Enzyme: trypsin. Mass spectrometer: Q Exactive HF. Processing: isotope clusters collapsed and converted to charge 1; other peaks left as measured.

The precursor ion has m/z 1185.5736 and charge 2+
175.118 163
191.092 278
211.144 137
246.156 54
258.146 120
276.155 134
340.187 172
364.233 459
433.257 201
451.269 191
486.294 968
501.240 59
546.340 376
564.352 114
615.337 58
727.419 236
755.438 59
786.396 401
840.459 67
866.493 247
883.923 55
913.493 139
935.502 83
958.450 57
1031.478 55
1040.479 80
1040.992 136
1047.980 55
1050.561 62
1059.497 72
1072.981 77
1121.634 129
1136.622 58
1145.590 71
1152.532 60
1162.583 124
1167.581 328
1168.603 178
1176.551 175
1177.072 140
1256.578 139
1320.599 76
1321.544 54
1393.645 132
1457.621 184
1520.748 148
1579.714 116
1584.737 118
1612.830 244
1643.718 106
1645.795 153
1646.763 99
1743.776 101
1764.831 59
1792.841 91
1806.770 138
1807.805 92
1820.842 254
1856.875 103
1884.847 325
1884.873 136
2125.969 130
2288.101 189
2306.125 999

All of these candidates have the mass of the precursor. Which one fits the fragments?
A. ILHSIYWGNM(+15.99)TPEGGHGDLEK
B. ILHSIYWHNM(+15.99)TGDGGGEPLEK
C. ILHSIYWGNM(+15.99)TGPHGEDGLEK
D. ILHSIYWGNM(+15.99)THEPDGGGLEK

B (ILHSIYWHNM(+15.99)TGDGGGEPLEK). Matched b and y ions per candidate: 10 for A, 19 for B, 10 for C and 10 for D.

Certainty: 90%
Marked peaks: internal PL at 211.144 | y2-H2O at 258.146 | y2 at 276.155 | internal EPL at 340.187 | b3 at 364.233 | b4-H2O at 433.257 | b4 at 451.269 | y4 at 486.294 | b5-H2O at 546.340 | b5 at 564.352 | y5 at 615.337 | b6 at 727.419 | y8 at 786.396 | b7 at 913.493 | y10 at 958.450 | b19²⁺ at 1047.980 | b8 at 1050.561 | y11 at 1059.497 | p-H2O²⁺ at 1176.551 | p-NH3²⁺ at 1177.072 | y13-CH4SO at 1256.578 | y13 at 1320.599 | y14-CH4SO at 1393.645 | y14 at 1457.621 | y15-CH4SO at 1579.714 | b13 at 1584.737 | y15 at 1643.718 | y16 at 1806.770 | b17-CH4SO at 1820.842 | b17 at 1884.847 | y19-H2O at 2125.969